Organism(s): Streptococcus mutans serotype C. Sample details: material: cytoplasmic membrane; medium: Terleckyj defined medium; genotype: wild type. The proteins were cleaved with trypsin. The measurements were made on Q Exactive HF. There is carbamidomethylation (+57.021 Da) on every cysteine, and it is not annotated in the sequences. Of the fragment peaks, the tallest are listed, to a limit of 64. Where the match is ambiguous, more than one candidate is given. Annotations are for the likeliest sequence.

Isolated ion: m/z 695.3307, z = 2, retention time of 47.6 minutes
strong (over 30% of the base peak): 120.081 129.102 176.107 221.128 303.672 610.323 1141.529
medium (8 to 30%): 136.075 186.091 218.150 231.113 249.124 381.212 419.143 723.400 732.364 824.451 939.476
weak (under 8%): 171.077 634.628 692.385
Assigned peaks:
- 218.15: y2 +AK
- 381.21: y3 +Y
- 610.32: y5 +TQ
- 723.40: y6 +I
- 824.45: y7 +T
- 939.48: y8 +D
- 1141.53: y10 +SD
- 249.12: b2 +FT
- 129.10: y1-H2O
- 231.11: b2-H2O
- 221.13: a2
- 419.14: int. TSDD
- 120.08: immonium F
- 136.08: immonium Y
Peptide: FTSDDTITQYAK
Probability: 99%
Modifications: none
Theoretical neutral mass: 1388.6460 Da
Cleavages seen: 7 of 11
Protein match: Alpha-1,4 glucan phosphorylase (IGS65_001035, A0AAX1K3M9)
Location: 780-791